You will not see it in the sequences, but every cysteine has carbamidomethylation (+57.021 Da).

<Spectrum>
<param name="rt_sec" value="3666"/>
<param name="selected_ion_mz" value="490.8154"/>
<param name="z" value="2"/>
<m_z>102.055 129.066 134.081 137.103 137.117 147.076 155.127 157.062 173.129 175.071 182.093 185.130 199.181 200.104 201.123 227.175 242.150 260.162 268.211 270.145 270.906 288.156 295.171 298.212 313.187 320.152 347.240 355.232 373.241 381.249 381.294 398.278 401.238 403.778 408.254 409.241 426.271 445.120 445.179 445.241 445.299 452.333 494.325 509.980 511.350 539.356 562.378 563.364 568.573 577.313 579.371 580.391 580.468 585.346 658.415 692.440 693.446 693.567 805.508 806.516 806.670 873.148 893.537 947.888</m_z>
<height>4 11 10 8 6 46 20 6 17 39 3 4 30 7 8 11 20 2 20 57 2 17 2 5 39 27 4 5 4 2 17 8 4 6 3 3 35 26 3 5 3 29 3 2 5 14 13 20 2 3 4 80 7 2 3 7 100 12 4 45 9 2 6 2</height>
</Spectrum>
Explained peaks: 580.391 [y5]; 270.145 [b3-H2O]; 147.076 [a2]; 313.187 [int(IQA)]; 175.071 [b2]; 426.271 [int(LIQA)]; 452.333 [y4]; 563.364 [y5-NH3]; 268.211 [y2]; 155.127 [y1]; 288.156 [b3]; 381.294 [y3]; 403.778 [y7^2+]; 157.062 [b2-H2O]; 137.117 [y1-H2O]; 298.212 [int(ALL)]; 355.232 [int(LIQ)]; 347.240 [y6^2+]; 373.241 [a4]; 401.238 [b4]; 260.162 [a3]
Top candidate: SSLIQALLK[Label:13C(6)15N(2)] (secure, 99%)
PTMs: a heavy SILAC label on K9
Formula: C38[13C]6H81N9[15N]2O13
Monoisotopic mass: 979.6157 Da
Precursor mass error: +0.5 ppm
Bond coverage: 7 of 8
Protein's organism: Escherichia coli

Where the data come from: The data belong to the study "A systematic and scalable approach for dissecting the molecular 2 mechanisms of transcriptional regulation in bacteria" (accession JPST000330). The sample analysed here came from Escherichia coli. Enzyme: trypsin. Instrument: LTQ Orbitrap Elite; fragmentation: HCD.